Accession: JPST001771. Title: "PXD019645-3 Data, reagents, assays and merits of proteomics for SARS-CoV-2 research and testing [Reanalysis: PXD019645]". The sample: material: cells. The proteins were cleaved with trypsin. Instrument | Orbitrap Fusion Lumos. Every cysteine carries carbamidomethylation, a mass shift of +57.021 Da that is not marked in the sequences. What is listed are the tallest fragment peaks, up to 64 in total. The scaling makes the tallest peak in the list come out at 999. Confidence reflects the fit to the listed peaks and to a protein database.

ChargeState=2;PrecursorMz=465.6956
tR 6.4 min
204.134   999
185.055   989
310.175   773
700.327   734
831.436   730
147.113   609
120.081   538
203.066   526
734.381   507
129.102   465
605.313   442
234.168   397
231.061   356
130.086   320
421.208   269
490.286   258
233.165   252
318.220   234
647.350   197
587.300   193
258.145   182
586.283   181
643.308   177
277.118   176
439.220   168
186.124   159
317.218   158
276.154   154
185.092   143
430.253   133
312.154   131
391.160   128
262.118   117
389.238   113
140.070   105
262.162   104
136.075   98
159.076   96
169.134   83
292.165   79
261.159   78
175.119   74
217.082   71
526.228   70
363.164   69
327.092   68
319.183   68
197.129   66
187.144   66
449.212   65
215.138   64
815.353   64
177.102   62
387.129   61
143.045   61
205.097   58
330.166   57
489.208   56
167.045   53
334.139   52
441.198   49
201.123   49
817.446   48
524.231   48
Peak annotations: 147.113 -> y1+, 310.175 -> y2+, 439.220 -> y3+, 586.283 -> y4+, 643.308 -> y5+, 700.327 -> y6+, 815.353 -> y7+, 231.061 -> b2+, 129.102 -> y1-H2O+, 130.086 -> y1-NH3+, 292.165 -> y2-H2O+, 421.208 -> y3-H2O+, 327.092 -> b4-H2O+, 203.066 -> a2+, 262.118 -> int(GGF), 334.139 -> int(GFE), 391.160 -> int(GGFE), 120.081 -> immonium F, 136.075 -> immonium Y
Putative peptide: DDGGFEYK
Assignment confidence: 99%
Mods: none
Molecular formula: C41H55N9O16
Error: -0.0 ppm
Intensity explained: 41%
Cleavages seen: 7 of 7
Measured neutral mass: 929.377 Da